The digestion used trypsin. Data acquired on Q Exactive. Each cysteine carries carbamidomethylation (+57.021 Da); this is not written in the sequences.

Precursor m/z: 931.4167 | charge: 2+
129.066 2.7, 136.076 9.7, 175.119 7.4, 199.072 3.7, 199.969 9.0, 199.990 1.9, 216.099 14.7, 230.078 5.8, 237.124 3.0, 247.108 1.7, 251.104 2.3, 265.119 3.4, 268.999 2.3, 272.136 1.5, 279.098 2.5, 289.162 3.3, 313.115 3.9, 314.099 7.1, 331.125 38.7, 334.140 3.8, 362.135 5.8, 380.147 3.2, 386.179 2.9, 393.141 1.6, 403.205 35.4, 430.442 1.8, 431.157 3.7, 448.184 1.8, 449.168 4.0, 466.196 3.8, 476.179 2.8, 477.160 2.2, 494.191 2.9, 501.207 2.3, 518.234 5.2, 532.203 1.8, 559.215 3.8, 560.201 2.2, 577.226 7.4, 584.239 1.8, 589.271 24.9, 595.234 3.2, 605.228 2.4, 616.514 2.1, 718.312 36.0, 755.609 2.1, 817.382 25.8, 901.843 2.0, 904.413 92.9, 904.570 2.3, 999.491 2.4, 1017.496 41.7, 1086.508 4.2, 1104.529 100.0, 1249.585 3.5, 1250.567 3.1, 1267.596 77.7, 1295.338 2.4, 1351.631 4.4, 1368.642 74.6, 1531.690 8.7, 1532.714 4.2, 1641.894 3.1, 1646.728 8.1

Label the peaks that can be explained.
* 175.119 = y1
* 289.162 = y2
* 403.205 = y3
* 518.234 = y4
* 589.271 = y5
* 718.312 = y6
* 817.382 = y7
* 904.413 = y8
* 1017.496 = y9
* 1104.529 = y10
* 1267.596 = y11
* 1368.642 = y12
* 1531.690 = y13
* 1646.728 = y14
* 216.099 = b2
* 331.125 = b3
* 494.191 = b4
* 595.234 = b5
* 272.136 = y2-NH3
* 386.179 = y3-NH3
* 501.207 = y4-NH3
* 999.491 = y9-H2O
* 1086.508 = y10-H2O
* 1249.585 = y11-H2O
* 1250.567 = y11-NH3
* 199.072 = b2-NH3
* 313.115 = b3-H2O
* 314.099 = b3-NH3
* 476.179 = b4-H2O
* 477.160 = b4-NH3
* 577.226 = b5-H2O
* 466.196 = a4
* 230.078 = int ND
* 237.124 = int YT-CO
* 247.108 = int YT-H2O
* 251.104 = int YS
* 265.119 = int YT
* 279.098 = int DY
* 362.135 = int DYT-H2O
* 380.147 = int DYT
* 393.141 = int NDY
* 136.076 = imm. Y

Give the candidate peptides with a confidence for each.
* TNDYTYSLSVEADNNR | 99%

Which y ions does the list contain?
y1, y2, y3, y4, y5, y6, y7, y8, y9, y10, y11, y12, y13 and y14.

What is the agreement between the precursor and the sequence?
Against the calculated m/z of 931.4136, the error is +3.4 ppm.

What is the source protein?
Outer membrane-associated lipoprotein TP0453 domain-containing protein (TPHV1_20066, A0A0B7GSF9, Treponema phagedenis), residues 223 to 238 (not unique: other genes encoding it, 1).

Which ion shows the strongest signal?
The peak at m/z 1104.529 belongs to y10, i.e. the last 10 residues (SLSVEADNNR), charge 1+.